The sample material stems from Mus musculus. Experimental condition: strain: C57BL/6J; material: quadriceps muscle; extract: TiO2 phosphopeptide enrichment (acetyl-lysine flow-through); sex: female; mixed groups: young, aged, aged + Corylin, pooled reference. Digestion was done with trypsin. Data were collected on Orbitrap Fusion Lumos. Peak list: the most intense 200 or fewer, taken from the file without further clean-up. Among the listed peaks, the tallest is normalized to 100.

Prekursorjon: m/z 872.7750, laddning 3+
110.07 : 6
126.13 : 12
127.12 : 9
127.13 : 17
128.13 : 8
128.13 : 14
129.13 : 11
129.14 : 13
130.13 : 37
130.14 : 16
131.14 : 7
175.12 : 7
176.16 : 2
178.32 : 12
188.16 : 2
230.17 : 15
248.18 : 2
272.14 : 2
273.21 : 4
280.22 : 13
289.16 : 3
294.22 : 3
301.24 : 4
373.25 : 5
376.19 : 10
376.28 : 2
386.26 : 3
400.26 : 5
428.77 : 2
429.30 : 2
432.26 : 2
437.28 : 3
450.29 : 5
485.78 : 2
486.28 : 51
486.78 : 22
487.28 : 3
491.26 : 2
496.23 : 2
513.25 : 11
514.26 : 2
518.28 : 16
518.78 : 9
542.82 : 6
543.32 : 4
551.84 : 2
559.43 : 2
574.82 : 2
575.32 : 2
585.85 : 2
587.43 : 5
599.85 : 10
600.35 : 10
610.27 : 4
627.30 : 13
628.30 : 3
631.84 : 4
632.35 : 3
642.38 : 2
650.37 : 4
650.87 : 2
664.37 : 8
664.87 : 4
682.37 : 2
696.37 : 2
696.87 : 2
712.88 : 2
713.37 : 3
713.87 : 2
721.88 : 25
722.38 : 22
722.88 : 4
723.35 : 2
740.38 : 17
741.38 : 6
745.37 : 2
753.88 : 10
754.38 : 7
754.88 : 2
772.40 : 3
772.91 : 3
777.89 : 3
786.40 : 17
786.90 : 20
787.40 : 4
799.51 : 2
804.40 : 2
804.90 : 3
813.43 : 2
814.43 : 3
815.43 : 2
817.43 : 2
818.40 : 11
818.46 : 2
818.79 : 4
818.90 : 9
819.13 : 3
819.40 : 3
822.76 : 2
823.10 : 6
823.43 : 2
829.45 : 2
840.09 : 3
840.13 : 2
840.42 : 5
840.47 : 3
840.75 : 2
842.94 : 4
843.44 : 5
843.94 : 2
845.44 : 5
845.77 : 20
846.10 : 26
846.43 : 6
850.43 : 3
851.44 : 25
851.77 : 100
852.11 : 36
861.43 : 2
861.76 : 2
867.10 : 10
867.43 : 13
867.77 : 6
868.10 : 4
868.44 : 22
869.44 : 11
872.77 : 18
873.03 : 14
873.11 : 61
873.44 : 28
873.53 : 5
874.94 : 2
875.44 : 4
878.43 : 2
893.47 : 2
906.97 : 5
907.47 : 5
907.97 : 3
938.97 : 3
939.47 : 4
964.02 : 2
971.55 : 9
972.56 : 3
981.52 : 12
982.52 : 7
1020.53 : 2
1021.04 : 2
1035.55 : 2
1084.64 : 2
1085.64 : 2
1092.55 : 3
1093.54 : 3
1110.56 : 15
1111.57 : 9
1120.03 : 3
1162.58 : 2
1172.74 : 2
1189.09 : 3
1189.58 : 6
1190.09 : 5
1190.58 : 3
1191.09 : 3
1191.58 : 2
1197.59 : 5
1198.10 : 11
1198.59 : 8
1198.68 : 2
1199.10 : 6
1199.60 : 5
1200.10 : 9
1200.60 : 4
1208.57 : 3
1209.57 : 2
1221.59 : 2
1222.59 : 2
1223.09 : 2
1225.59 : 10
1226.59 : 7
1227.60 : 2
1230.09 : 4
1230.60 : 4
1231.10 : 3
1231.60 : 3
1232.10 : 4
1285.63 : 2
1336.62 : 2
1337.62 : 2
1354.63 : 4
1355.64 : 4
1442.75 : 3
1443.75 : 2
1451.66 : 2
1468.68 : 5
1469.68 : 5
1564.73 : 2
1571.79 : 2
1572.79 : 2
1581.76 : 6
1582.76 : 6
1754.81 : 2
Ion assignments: no assignments
Suggested sequence: unidentified
Observed mass: 2615.303 Da